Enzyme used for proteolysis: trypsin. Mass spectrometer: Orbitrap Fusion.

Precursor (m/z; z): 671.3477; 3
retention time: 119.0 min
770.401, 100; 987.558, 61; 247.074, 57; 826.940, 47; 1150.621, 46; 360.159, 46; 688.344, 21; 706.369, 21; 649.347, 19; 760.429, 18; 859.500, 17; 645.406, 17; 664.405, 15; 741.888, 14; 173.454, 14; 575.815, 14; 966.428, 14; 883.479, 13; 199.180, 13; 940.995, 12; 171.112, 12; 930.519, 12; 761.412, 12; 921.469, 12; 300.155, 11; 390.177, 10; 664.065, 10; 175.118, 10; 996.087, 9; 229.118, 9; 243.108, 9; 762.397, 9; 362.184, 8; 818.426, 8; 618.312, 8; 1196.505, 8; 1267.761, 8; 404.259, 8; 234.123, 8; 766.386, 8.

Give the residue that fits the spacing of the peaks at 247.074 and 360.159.
For a gap of 113.085, the match is leucine or isoleucine (L/I), with residue mass 113.084.

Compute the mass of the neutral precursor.
2011.021 Da, where the mass equals 3 times (m/z − 1.00728).

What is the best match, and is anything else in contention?
- MDILGANFYGAVDQIKTR [99%]

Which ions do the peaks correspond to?
171.112: int(LG), 175.118: y1+, 229.118: int(DI), 243.108: int(GAN), 247.074: b2+, 360.159: b3+, 390.177: int(GANF), 404.259: y3+, 575.815: y10++, 645.406: y5+, 649.347: y11++, 706.369: y12++, 741.888: y13++, 760.429: y6+, 770.401: y14++, 818.426: y15-NH3++, 826.940: y15++, 859.500: y7+, 883.479: y16++, 940.995: y17++, 987.558: y9+, 1150.621: y10+